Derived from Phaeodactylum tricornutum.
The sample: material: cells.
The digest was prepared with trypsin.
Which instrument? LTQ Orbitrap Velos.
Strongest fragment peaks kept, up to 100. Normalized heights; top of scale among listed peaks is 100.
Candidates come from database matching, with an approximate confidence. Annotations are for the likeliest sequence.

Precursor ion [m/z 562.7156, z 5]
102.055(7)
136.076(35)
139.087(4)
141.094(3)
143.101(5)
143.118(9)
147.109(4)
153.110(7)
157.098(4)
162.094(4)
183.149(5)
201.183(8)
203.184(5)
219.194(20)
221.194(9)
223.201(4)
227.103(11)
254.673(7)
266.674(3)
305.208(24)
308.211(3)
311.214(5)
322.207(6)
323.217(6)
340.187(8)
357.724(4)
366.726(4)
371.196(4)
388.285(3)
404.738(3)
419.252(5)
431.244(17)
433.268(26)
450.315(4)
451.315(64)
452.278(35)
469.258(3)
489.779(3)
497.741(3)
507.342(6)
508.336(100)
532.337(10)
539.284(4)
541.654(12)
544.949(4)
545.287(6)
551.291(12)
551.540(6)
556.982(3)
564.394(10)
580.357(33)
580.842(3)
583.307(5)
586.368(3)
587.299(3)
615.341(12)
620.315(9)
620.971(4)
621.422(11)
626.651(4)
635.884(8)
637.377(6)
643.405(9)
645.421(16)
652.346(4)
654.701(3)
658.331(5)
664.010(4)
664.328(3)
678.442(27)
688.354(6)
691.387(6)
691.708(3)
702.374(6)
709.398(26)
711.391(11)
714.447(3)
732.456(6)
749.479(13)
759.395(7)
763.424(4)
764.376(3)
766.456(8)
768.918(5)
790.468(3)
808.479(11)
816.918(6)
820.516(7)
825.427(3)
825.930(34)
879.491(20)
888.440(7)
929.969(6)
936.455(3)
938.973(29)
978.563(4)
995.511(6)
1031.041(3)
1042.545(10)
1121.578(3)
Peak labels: 451.32 is y1, 508.34 is y2, 254.67 is y2++, 621.42 is y3, 311.21 is y3++, 678.44 is y4, 749.48 is y5, 820.52 is y6, 580.36 is y9++, 452.28 is b1, 615.34 is b2, 702.37 is b3, 759.40 is b4, 888.44 is b5, 711.39 is b7++, 825.93 is b9++, 938.97 is b11++, 995.51 is b12++, 1031.04 is b13++, 732.46 is y5-NH3, 366.73 is y5-NH3++, 816.92 is b9-H2O++, 929.97 is b11-H2O++, 227.10 is internal PE, 340.19 is internal PEL, 539.28 is internal PELAAG, 763.42 is internal TK[iTRAQ8plex]ND, 102.06 is E immonium, 136.08 is Y immonium
First choice: [iTRAQ8plex]-FYSGETK[iTRAQ8plex]NDPELAAGLGK[iTRAQ8plex] 99%
Modifications: an iTRAQ 8-plex tag on the N-terminus, an iTRAQ 8-plex tag on K7 and an iTRAQ 8-plex tag on K18
Calculated mass: 2808.5426 Da
Precursor mass error: -0.3 ppm
Intensity explained: 51%
Bond coverage: 14 of 17
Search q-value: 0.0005
Protein's organism: Phaeodactylum tricornutum
Observed mass: 2808.542 Da